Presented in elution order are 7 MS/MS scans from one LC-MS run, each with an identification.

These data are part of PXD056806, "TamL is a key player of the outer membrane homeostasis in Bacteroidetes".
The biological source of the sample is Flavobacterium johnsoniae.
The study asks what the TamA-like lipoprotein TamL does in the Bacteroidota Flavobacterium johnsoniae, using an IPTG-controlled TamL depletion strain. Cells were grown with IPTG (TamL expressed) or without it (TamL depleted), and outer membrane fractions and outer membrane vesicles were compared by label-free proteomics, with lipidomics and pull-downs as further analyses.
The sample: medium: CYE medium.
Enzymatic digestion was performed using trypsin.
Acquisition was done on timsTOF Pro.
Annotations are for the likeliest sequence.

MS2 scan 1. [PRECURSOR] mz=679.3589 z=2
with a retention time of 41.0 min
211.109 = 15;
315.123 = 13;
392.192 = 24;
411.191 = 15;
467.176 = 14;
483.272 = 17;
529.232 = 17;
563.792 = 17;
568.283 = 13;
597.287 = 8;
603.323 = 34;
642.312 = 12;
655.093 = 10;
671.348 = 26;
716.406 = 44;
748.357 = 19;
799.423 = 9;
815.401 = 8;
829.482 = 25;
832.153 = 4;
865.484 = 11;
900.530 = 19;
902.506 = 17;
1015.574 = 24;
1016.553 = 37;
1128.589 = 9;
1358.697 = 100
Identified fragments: {"529.232": "b5", "563.792": "y10-NH3++", "603.323": "y5", "642.312": "b6", "716.406": "y6", "829.482": "y7", "900.530": "y8"}
Best candidate: DVQDAILNDAKR - 90%

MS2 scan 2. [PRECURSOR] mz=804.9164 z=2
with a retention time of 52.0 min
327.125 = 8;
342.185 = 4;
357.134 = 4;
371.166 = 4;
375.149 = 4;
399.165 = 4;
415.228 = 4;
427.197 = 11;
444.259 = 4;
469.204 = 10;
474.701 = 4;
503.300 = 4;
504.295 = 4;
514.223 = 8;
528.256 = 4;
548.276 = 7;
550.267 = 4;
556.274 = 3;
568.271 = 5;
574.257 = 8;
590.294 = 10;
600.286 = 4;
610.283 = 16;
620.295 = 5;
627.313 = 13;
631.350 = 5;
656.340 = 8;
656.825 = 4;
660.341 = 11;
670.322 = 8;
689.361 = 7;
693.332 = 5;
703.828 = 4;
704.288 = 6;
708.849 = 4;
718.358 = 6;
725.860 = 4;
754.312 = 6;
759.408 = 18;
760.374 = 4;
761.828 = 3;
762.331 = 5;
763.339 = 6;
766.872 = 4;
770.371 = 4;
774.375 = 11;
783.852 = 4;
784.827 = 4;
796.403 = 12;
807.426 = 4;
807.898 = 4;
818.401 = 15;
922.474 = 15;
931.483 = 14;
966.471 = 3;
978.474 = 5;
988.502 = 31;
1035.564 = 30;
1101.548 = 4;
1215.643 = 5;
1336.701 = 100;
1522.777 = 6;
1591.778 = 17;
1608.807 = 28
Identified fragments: {"371.166": "internal-QQN", "427.197": "b5", "503.300": "y4", "574.257": "b6", "631.350": "y5", "660.341": "y11-NH3++", "670.322": "b7-NH3", "759.408": "y6", "796.403": "precursor-NH3++", "922.474": "y7", "978.474": "b9", "1035.564": "y8", "1336.701": "y11", "1608.807": "precursor"}
Best candidate: GTNPGFLYQQNTIR - 90%

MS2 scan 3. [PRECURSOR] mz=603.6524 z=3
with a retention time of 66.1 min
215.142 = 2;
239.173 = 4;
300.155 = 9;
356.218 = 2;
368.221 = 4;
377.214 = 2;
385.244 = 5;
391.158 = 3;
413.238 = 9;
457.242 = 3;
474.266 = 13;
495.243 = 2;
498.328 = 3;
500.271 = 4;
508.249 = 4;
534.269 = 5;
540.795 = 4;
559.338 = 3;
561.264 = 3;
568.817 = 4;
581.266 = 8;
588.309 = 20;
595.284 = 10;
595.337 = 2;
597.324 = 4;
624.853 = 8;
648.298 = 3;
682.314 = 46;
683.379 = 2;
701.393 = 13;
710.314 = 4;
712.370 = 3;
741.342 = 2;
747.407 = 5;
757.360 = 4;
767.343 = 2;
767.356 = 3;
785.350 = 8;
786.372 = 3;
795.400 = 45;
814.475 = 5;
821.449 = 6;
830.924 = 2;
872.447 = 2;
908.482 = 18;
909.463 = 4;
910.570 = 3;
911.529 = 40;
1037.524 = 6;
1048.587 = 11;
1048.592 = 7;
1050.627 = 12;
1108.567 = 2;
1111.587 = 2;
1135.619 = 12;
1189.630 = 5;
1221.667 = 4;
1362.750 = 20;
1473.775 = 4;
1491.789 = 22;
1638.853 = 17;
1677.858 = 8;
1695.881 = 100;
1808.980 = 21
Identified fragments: {"377.214": "y3", "391.158": "internal-FEN", "457.242": "y4-NH3", "474.266": "y4", "561.264": "b5", "588.309": "y5", "624.853": "y11++", "683.379": "y6-H2O", "701.393": "y6", "814.475": "y7", "911.529": "y8", "1048.592": "y9", "1108.567": "b10", "1135.619": "y10", "1221.667": "b11", "1362.750": "y12", "1473.775": "y13-H2O", "1491.789": "y13", "1638.853": "y14", "1677.858": "y15-H2O", "1695.881": "y15"}
Best candidate: IGFENLSHPLLNPTTR - 90%
Probable second peptide in the scan: GLEILSSGFER, charge 2, m/z 604.32; its peaks: b3 300.155, b4 413.238, y4 508.249, y5 595.284, y6 682.314, y7 795.400, y8 908.482, y9 1037.524

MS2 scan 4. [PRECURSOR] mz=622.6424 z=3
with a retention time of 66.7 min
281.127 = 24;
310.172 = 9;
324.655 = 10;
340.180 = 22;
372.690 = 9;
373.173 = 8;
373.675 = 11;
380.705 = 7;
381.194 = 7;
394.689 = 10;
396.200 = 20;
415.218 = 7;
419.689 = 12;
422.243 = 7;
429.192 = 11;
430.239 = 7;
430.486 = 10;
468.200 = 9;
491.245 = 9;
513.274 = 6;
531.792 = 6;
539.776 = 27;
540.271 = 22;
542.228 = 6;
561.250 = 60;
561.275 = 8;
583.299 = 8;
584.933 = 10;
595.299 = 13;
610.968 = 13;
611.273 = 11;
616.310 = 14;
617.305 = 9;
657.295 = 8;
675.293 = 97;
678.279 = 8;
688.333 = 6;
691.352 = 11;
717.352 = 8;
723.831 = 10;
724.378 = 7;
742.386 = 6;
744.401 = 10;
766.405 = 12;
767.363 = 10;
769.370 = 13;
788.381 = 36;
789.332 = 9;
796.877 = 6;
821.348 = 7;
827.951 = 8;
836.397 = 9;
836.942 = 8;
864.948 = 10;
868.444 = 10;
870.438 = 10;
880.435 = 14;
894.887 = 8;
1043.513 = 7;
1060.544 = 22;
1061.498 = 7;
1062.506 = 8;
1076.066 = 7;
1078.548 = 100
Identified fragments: {"281.127": "b4++", "310.172": "y2", "394.689": "b6++", "396.200": "b3-H2O", "491.245": "y8++", "539.776": "y9++", "561.250": "b4", "675.293": "b5", "724.378": "b6-CH4SO", "766.405": "y6", "788.381": "b6", "880.435": "y7", "1060.544": "y9-H2O", "1061.498": "y9-NH3", "1062.506": "y9-NH3 13C", "1078.548": "y9"}
Best candidate: HYLM(ox)NIPTNDIDLYK - 99%

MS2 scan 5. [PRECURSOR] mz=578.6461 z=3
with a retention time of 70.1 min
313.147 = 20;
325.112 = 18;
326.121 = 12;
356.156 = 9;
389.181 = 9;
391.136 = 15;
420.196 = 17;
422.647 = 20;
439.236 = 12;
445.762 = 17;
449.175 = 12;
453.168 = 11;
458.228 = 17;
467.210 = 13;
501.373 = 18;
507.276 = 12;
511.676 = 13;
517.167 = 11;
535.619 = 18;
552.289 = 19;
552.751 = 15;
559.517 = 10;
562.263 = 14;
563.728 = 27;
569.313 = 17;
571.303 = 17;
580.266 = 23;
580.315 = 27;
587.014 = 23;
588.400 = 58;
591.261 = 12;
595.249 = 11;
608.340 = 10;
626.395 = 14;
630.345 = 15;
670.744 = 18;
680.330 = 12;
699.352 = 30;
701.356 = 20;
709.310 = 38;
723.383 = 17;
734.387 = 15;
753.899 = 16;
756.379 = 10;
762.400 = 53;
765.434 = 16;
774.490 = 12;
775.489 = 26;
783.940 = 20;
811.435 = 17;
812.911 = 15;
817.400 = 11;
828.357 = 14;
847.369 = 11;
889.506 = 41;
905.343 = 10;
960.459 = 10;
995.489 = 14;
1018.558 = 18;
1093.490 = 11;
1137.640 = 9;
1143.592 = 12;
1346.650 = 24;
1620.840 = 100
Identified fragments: {"439.236": "b5", "501.373": "y4", "569.313": "y9++", "580.266": "b7-NH3", "588.400": "y5", "680.330": "b8-H2O", "762.400": "y14++", "774.490": "y6", "889.506": "y7", "960.459": "b10", "1018.558": "y8-H2O", "1137.640": "y9", "1346.650": "b13", "1620.840": "y15"}
Best candidate: LPGGNGTTFDWSILKK - 99%

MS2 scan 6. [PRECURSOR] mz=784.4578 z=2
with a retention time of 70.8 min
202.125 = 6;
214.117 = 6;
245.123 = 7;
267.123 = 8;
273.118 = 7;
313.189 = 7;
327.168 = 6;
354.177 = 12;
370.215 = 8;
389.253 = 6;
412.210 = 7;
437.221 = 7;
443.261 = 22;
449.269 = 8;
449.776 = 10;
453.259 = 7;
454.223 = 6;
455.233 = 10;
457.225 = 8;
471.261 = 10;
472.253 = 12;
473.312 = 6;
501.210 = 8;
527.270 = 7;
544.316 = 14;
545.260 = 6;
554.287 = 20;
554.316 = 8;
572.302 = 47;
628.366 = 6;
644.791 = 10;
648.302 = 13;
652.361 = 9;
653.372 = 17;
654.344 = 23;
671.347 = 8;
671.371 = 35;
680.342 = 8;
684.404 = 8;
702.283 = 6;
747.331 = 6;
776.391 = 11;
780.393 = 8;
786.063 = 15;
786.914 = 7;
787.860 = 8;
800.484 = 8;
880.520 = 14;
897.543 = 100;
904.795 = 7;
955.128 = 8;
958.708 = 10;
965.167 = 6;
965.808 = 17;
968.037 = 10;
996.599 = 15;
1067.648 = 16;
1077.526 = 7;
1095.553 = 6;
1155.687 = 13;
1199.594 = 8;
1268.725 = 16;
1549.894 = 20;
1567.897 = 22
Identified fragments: {"214.117": "internal-VN", "273.118": "internal-NSA", "313.189": "internal-VVN", "449.269": "y8++", "473.312": "y4", "554.287": "b6-H2O", "572.302": "b6", "652.361": "internal-PIDVIN", "653.372": "b7-H2O", "654.344": "b7-NH3", "671.371": "b7", "684.404": "y13++", "800.484": "y7", "880.520": "y8-NH3", "897.543": "y8", "996.599": "y9", "1067.648": "y10", "1268.725": "y12", "1567.897": "precursor"}
Best candidate: TVVNSAVPIDVINVK - 99%

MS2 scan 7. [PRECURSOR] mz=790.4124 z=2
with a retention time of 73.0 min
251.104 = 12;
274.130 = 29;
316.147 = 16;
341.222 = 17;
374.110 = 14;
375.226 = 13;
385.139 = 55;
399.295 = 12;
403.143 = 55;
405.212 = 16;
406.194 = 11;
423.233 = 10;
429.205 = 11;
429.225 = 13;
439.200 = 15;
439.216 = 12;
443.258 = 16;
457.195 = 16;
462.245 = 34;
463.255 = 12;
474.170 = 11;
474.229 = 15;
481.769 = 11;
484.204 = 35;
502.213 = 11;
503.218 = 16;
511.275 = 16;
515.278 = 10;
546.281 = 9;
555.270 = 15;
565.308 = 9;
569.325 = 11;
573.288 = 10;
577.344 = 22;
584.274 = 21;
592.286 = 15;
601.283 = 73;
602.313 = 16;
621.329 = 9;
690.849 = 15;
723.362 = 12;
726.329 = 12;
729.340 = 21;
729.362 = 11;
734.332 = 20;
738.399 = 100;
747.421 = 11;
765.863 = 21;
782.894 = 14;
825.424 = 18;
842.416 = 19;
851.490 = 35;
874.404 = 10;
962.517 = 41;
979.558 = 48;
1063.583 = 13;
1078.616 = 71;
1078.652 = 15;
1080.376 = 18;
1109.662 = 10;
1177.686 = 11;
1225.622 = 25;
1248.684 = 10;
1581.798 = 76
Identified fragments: {"375.226": "y3", "385.139": "b4-H2O", "403.143": "b4", "405.212": "internal-QLY", "481.769": "y8-NH3++", "484.204": "b5-H2O", "502.213": "b5", "573.288": "a6", "601.283": "b6", "729.340": "b7", "738.399": "y6", "842.416": "b8", "851.490": "y7", "962.517": "y8-NH3", "979.558": "y8", "1078.616": "y9", "1177.686": "y10"}
Best candidate: EGSEVVQLYISDLK - 90%